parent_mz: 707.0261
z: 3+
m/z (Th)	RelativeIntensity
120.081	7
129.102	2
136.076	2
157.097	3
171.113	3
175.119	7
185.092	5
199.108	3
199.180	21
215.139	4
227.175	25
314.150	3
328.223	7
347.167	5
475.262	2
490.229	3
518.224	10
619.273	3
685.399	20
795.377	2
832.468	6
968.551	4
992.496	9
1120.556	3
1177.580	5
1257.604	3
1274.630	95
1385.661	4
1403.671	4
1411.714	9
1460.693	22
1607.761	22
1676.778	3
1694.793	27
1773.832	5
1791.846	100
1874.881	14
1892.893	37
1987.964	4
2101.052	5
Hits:
* ILTPSFGEPGQC[+57.0215]FPLKGDR: 0.99
Mods: carbamidomethylation on C12 | Chemical formula: C95H147N25O28S | Precursor error: -0.2 ppm | Cleavages seen: 15 of 18 | Precursor neutral mass: 2118.056 Da | Residues the ladder does not order: P14-L15, G17-D18
Peak assignments:
* 120.08 = Imm-F
* 157.10 = int. PS-CO
* 171.11 = int. TP-CO
* 175.12 = y(1)
* 185.09 = int. PS
* 199.11 = int. TP
* 199.18 = a(2)
* 215.14 = int. LT
* 227.18 = b(2)
* 328.22 = b(3)
* 347.17 = y(3)
* 475.26 = y(4)
* 518.22 = int. PSFGE
* 685.40 = y(6)
* 795.38 = y(14)-H2O++
* 832.47 = y(7)
* 992.50 = y(8)
* 1120.56 = y(9)
* 1177.58 = y(10)
* 1257.60 = y(11)-NH3
* 1274.63 = y(11)
* 1385.66 = y(12)-H2O
* 1403.67 = y(12)
* 1460.69 = y(13)
* 1607.76 = y(14)
* 1676.78 = y(15)-H2O
* 1694.79 = y(15)
* 1773.83 = y(16)-H2O
* 1791.85 = y(16)
* 1874.88 = y(17)-H2O
* 1892.89 = y(17)
* 1987.96 = y(18)-H2O

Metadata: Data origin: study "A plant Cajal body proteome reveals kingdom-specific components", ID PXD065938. The sample was sourced from Nicotiana benthamiana. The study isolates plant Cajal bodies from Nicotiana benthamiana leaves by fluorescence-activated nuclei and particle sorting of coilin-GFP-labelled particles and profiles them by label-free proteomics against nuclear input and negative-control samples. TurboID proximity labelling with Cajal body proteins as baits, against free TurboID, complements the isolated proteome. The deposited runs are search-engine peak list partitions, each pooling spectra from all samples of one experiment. Conditions of this sample: material: leaf nuclear fractions and isolated Cajal bodies; extract: fluorescence-activated sorted nuclei and particles, crosslink reversed; method: label-free, Orbitrap Exploris 480, top20 HCD; pooled peak list. Proteins were cut into peptides with trypsin. Multiply charged fragments may be listed at their singly charged m/z, since the data were charge-deconvoluted.